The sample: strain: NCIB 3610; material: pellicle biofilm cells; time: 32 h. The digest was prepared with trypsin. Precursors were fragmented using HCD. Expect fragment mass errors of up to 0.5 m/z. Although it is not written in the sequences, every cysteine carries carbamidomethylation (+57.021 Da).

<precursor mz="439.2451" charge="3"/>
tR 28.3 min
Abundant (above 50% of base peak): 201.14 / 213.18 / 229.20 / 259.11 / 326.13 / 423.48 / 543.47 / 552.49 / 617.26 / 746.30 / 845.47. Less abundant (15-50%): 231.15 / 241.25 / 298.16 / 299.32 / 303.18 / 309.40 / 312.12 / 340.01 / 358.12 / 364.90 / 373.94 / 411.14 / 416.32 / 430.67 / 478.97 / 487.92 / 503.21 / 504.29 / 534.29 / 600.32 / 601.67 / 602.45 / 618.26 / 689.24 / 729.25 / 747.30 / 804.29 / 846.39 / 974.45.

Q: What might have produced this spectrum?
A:
#1 IVEEVENSLKR (0.99)

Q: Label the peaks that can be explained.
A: b2 at 213.18 | y2 at 303.18 | y5^2+ at 309.40 | y6^2+ at 373.94 | y3 at 416.32 | y7^2+ at 423.48 | y8^2+ at 487.92 | y4 at 503.21 | y4 M+1 at 504.29 | y9^2+ at 552.49 | y10^2+ at 601.67 | y5 at 617.26 | y5 M+1 at 618.26 | y6 at 746.30 | y6 M+1 at 747.30 | y7 at 845.47 | y7 M+1 at 846.39 | y8 at 974.45